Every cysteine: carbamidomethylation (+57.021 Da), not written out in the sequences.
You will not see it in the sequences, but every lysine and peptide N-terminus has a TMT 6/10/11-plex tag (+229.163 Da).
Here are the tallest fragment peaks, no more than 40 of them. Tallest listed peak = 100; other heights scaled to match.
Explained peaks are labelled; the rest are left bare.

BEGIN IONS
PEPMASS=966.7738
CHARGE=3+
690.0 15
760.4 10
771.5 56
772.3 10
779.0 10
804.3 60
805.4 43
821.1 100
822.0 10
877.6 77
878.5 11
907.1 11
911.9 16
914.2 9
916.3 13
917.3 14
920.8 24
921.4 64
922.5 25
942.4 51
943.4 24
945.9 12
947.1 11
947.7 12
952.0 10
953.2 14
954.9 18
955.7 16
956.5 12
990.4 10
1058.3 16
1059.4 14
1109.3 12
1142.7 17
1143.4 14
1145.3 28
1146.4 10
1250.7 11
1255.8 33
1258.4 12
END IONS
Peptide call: unknown

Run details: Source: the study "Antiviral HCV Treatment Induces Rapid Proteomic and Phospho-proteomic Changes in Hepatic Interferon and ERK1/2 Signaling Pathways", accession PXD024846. The sample was obtained from Homo sapiens. Instrument used: Orbitrap Fusion. MS2 resolution: low (0.5 m/z tolerance).